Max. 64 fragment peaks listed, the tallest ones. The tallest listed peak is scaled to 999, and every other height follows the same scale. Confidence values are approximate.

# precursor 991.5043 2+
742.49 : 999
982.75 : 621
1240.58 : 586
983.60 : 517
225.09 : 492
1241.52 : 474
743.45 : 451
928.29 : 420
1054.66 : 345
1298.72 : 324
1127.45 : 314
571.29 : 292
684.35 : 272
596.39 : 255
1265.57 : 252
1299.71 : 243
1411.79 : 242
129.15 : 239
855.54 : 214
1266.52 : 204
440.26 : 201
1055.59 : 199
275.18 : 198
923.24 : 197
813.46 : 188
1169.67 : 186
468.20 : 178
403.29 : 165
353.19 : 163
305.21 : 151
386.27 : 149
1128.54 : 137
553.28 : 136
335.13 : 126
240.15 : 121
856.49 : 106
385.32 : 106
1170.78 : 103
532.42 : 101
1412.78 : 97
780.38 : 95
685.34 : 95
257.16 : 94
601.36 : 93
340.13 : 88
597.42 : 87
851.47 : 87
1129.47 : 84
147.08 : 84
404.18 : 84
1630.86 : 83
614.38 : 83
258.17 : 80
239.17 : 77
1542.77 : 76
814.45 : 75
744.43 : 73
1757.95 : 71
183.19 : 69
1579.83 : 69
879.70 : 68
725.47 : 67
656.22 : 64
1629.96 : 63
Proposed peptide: HSQSMIEDAQLPLEQKK (99%)
Calculated monoisotopic mass: 1980.9939 Da; Precursor mass error: +0.1 ppm; Bonds covered: 15 of 16; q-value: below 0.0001; Organism: Homo sapiens; Residues whose order the peaks leave open: P12-L13
Ion assignments: 147.08 [y1]; 275.18 [y2]; 403.29 [y3]; 532.42 [y4]; 742.49 [y6]; 855.54 [y7]; 983.60 [y8]; 1054.66 [y9]; 1169.67 [y10]; 1298.72 [y11]; 1411.79 [y12]; 1542.77 [y13]; 1629.96 [y14]; 1757.95 [y15]; 879.70 [y15^2]; 923.24 [y16^2]; 225.09 [b2]; 353.19 [b3]; 440.26 [b4]; 571.29 [b5]; 684.35 [b6]; 813.46 [b7]; 928.29 [b8]; 1127.45 [b10]; 1240.58 [b11]; 1579.83 [b14]; 129.15 [y1-18]; 257.16 [y2-18]; 385.32 [y3-18]; 386.27 [y3-17]; 725.47 [y6-17]; 335.13 [b3-18]; 553.28 [b5-18]; 656.22 [a6]; 982.75 [precursor-18^2]; 685.34 [b6 iso1]; 743.45 [y6 iso1]; 814.45 [b7 iso1]; 856.49 [y7 iso1]; 1055.59 [y9 iso1]; 1128.54 [b10 iso1]; 1170.78 [y10 iso1]; 1241.52 [b11 iso1]; 1299.71 [y11 iso1]; 1412.78 [y12 iso1]

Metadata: Sample species: Homo sapiens. Sample conditions: strain: HEK; material: cell lysate; extract: GFP-Trap immunoprecipitation, on-bead trypsin/LysC digest; time: 2 days after transfection. Digested with trypsin. Instrument used: Orbitrap Fusion. Fragmentation used: HCD. Fragment masses are of low resolution, good to about 0.5 m/z.